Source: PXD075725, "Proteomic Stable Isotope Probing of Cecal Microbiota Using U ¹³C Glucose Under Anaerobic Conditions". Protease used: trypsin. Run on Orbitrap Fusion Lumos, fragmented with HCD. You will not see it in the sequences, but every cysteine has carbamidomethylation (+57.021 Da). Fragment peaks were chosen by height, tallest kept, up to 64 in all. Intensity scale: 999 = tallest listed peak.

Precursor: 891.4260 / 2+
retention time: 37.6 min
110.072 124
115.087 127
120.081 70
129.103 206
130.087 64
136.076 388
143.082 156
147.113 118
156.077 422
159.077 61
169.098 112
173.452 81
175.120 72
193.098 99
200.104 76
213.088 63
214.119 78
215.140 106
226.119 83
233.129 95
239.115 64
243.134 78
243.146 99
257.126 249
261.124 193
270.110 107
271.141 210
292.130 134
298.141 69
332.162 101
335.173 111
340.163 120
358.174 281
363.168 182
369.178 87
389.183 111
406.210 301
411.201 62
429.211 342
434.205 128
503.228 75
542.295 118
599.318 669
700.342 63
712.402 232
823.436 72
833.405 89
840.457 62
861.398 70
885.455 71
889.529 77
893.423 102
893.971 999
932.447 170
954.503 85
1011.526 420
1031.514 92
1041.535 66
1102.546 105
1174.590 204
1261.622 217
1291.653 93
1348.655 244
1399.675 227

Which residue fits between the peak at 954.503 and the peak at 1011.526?
The peaks are 57.023 apart, matching glycine (G) with residue mass 57.021.

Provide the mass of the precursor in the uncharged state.
1780.837 Da [(m/z − 1.00728) × 2].

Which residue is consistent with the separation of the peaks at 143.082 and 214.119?
A residue mass of 71.037, that of alanine (A), matches the observed gap of 71.037.

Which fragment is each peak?
y1 156.077 | y2 257.126 | y3 358.174 | y4 429.211 | y5 542.295 | y6 599.318 | y7 712.402 | y8 840.457 | y9 954.503 | y10 1011.526 | y11 1174.590 | y12 1261.622 | y13 1348.655 | b2 143.082 | b3 214.119 | b4 271.141 | b5 434.205 | y2-H2O 239.115 | y3-H2O 340.163 | y4-H2O 411.201 | y8-NH3 823.436 | b6-H2O 503.228 | a2 115.087 | a4 243.146 | a5 406.210 | int. AAG 200.104 | int. AGY 292.130 | int. AAGY 363.168 | imm(H) 110.072 | imm(Y) 136.076

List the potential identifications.
  AAAGYSSYGNQIGLATTH - almost certain

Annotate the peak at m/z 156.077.
The peak at m/z 156.077 is assigned to y1, which represents the last residue (H), charge 1+.

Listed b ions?
b2, b3, b4 and b5.